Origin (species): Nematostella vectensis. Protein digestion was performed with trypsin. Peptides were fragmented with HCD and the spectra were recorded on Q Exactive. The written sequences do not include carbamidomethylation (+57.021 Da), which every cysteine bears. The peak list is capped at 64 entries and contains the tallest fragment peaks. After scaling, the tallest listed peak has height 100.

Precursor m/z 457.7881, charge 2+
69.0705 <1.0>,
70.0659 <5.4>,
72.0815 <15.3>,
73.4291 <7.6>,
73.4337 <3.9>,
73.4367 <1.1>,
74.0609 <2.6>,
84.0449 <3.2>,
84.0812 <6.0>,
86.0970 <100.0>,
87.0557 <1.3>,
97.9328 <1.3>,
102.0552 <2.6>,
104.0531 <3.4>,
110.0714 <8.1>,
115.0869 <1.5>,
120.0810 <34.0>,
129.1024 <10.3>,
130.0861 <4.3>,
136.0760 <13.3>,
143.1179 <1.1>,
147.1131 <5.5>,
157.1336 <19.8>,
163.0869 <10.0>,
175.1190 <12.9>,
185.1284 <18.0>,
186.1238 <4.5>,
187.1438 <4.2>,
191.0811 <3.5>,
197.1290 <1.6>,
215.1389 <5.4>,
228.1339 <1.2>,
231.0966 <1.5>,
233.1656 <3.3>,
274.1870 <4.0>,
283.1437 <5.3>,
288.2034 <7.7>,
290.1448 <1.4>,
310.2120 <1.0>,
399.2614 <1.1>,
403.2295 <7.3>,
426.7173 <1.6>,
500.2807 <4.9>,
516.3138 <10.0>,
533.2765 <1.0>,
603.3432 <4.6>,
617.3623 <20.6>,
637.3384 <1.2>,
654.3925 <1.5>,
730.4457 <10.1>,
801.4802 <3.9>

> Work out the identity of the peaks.
175.1190 (y1+ +R), 290.1448 (y2+ +D), 403.2295 (y3+ +I), 516.3138 (y4+ +L), 617.3623 (y5+ +T), 730.4457 (y6+ +I), 801.4802 (y7+ +A), 185.1284 (b2+ +LA), 399.2614 (b4+ +IT), 157.1336 (a2+), 187.1438 (internal IT-CO), 197.1290 (internal IT-H2O), 215.1389 (internal IT), 74.0609 (imm. T), 86.0970 (imm. L/I)

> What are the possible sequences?
LAITLIDR, confident